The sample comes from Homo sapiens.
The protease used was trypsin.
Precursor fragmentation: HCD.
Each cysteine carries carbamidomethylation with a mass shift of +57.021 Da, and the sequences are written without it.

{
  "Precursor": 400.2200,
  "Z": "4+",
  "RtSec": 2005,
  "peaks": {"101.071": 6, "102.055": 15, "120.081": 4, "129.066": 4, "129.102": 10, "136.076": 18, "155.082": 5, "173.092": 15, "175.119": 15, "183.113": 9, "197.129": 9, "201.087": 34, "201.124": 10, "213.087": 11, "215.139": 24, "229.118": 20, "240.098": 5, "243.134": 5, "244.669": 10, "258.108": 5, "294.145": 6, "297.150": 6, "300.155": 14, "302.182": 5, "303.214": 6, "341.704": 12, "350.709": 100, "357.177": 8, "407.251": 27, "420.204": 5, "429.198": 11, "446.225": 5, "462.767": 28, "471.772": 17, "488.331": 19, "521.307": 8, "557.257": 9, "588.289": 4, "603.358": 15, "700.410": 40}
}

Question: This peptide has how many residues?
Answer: The peptide has 14 residues.

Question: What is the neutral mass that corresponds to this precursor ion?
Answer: Subtract 1.00728 from the m/z and multiply the result by 4: 1596.851 Da.

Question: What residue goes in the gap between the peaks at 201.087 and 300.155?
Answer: gap=99.068; residue=valine (V); residue mass=99.068

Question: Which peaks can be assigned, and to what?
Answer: y1 +R 175.12, y2 +K 303.21, y4 +GK 488.33, y4 2+ 244.67, y5 +D 603.36, y5 2+ 302.18, y6 +P 700.41, y6 2+ 350.71, y7 2+ +L 407.25, y8 2+ +E 471.77, y9 2+ +V 521.31, b2 +AE 201.09, b3 +V 300.16, b4 +E 429.20, b5 +Q 557.26, y6-H2O 2+ 341.70, y8-H2O 2+ 462.77, a2 173.09, internal EV-CO 201.12, internal PD 213.09, internal EL-CO 215.14, internal EV 229.12, internal EQ-H2O 240.10, internal EL 243.13, internal EQ 258.11, internal VEQ 357.18, imm Q 101.07, imm E 102.06

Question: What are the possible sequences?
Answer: AEVEQVELPDGKKR
Posterior probability: 99%

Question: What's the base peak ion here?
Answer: Assignment for m/z 350.709: y6 2+, i.e. the last 6 residues (PDGKKR), charge 2+.

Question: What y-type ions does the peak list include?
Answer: y1, y2, y4, y5, y6, y7, y8 and y9.

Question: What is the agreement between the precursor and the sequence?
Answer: Calc. m/z 400.2191, error +2.3 ppm.